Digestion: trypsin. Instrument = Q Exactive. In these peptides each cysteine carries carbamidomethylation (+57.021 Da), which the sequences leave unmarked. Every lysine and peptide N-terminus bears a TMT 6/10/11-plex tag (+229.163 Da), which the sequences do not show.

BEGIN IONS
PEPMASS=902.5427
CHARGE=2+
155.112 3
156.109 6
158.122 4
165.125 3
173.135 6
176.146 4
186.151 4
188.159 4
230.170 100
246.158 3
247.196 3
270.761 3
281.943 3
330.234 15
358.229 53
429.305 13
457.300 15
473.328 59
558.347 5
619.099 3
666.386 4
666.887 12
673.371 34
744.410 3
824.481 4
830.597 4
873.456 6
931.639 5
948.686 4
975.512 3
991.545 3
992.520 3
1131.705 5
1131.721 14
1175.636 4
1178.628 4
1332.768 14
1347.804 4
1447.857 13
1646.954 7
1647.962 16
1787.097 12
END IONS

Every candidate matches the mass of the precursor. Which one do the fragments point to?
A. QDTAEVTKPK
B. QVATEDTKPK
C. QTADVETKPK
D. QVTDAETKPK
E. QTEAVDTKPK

Option D: QVTDAETKPK.

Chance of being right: 99%
Fragment matches: 230.170 is whole tag, 330.234 is a1, 358.229 is b1, 429.305 is a2, 457.300 is b2, 473.328 is y2, 558.347 is b3, 666.386 is b8^2, 673.371 is b4, 744.410 is b5, 830.597 is y3, 873.456 is b6, 931.639 is y4, 1131.721 is y6, 1347.804 is y8